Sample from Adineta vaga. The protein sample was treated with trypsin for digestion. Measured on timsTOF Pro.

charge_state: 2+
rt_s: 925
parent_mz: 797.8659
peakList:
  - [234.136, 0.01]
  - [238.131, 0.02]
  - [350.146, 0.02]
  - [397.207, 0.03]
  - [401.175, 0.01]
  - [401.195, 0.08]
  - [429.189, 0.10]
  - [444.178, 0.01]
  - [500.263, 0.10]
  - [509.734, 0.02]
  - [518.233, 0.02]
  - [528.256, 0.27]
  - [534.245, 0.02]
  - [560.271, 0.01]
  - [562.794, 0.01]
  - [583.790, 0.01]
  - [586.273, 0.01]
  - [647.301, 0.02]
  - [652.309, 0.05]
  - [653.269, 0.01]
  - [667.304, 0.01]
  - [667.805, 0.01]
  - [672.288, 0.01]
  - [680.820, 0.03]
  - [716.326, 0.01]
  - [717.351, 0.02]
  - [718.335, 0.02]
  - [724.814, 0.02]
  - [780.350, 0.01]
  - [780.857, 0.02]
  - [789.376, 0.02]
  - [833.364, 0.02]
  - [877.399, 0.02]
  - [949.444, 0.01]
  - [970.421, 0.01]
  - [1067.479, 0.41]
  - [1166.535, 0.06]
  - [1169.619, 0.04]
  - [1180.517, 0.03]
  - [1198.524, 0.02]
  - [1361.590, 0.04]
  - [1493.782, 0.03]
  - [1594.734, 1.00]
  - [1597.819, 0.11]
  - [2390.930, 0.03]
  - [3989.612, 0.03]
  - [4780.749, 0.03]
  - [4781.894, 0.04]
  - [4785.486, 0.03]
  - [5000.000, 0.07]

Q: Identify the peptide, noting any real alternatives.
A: YAGHVPHDASYYSK, 0.99

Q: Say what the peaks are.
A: 397.21 [y3], 560.27 [y4], 647.30 [y5], 718.34 [y6], 833.36 [y7], 970.42 [y8], 1067.48 [y9], 534.25 [y9^2], 1166.54 [y10], 652.31 [y11^2], 680.82 [y12^2], 716.33 [y13^2], 429.19 [b4], 528.26 [b5], 877.40 [b8], 518.23 [b10^2], 1198.52 [b11], 1361.59 [b12], 724.81 [b13^2], 1180.52 [b11-H2O], 672.29 [b12-H2O^2], 401.20 [a4], 500.26 [a5], 1594.73 [parent], 350.15 [internal-PHD]